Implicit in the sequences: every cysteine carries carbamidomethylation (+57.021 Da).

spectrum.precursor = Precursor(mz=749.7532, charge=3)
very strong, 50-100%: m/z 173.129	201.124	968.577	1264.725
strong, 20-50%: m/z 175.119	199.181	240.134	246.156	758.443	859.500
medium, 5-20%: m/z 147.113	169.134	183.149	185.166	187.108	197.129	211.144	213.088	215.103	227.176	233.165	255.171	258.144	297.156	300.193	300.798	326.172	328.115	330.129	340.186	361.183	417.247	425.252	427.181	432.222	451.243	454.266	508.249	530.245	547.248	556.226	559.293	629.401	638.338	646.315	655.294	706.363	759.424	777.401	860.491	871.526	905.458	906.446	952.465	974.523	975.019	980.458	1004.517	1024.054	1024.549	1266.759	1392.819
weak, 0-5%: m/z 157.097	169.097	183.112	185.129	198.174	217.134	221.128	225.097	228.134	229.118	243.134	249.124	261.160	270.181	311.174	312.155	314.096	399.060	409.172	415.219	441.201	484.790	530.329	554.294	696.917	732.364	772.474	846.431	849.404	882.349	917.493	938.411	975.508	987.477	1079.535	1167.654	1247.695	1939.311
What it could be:
1) SLVDDPVEKPAQPIEVLLER (confidence 90%)
Modified residues: none
Chemical formula: C100H167N25O33
Theoretical neutral mass: 2246.2158 Da
Precursor error: +9.8 ppm
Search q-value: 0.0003
Species: Rattus norvegicus
Neutral mass: 2246.238 Da
Residues the ladder does not order: S1-L2, P6-E8, P10-Q12, L18-E19
Fragment ions: y1 = 175.119; y3 = 417.247; y4 = 530.329; y5 = 629.401; y6 = 758.443; y7 = 871.526; y8 = 968.577; y8++ = 484.790; y11 = 1264.725; y12 = 1392.819; y12++ = 696.917; y15++ = 859.500; y17++ = 974.523; y18++ = 1024.054; b2 = 201.124; b3 = 300.193; b4 = 415.219; b5 = 530.245; y11-NH3 = 1247.695; b2-H2O = 183.112; a2 = 173.129; internal PA = 169.097; internal PV-CO = 169.134; internal PI-CO = 183.149; internal VD-CO = 187.108; internal PV = 197.129; internal LL-CO = 199.181; internal PI = 211.144; internal DP = 213.088; internal VD = 215.103; internal LL = 227.176; internal VE = 229.118; internal EK-H2O = 240.134; internal IE = 243.134; internal EK = 258.144; internal PAQ = 297.156; internal DPV = 312.155; internal PVE = 326.172; internal DDP = 328.115; internal VDD = 330.129; internal PIE = 340.186; internal KPAQ = 425.252; internal VDDP = 427.181; internal DPVE = 441.201; internal PVEK = 454.266; y17++ isotope = 975.019; y18++ isotope = 1024.549

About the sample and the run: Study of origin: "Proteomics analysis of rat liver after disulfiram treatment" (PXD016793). The sample was taken from Rattus norvegicus. The sample: strain: Sprague-Dawley; material: liver; treatment: none (standard diet alone); dose: 0 mg/kg body weight; medium: standard diet; time: 12 weeks. Proteolysis: trypsin. Note that the data were acquired on Q Exactive with HCD fragmentation.